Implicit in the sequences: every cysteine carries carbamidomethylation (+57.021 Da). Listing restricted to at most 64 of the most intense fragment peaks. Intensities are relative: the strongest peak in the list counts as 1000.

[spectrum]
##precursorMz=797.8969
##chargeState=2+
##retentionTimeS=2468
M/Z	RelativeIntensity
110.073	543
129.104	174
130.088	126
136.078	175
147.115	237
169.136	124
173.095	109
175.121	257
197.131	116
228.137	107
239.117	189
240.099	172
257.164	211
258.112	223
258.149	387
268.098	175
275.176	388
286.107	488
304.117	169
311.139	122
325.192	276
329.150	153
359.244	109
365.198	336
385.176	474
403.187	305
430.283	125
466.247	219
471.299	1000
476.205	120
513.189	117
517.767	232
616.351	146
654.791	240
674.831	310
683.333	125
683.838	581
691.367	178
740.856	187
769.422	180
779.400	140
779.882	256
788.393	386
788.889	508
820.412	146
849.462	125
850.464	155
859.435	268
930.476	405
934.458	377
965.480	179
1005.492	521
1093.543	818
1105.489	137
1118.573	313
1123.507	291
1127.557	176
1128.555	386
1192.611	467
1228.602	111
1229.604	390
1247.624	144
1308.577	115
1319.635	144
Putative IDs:
1. DSTVVYANEGEAIAR | 0.90
Modified residues: none
Share of listed intensity explained: 30%
Protein's organism: Brochothrix thermosphacta
Neutral mass: 1593.779 Da
Order taken from the database: D1-T3, N8-E9, G10-E11, I13-A14
Explained peaks: 136.078 -> Y immonium | 175.121 -> y(1)+ | 240.099 -> GEA-H2O internal | 258.112 -> GEA internal | 286.107 -> b(3)-H2O+ | 304.117 -> b(3)+ | 359.244 -> y(3)+ | 385.176 -> b(4)-H2O+ | 403.187 -> b(4)+ | 430.283 -> y(4)+ | 616.351 -> y(6)+ | 788.889 -> prec-H2O++ | 859.435 -> y(8)+ | 930.476 -> y(9)+ | 1093.543 -> y(10)+ | 1192.611 -> y(11)+
Apparently also in the isolation window: SSTAELANETCAAIR/2 at m/z 797.39, with 476.205 -> b(5)+ | 691.367 -> y(6)+ | 820.412 -> y(7)+ | 934.458 -> y(8)+ | 1005.492 -> y(9)+ | 1118.573 -> y(10)+ | 1247.624 -> y(11)+

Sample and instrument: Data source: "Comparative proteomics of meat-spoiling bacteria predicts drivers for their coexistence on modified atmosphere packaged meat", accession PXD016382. The sample: material: bacterial cells; medium: meat simulation medium; time: exponential growth phase. Protein digestion was performed with trypsin. The instrument was Q Exactive HF-X, and the fragmentation method was HCD.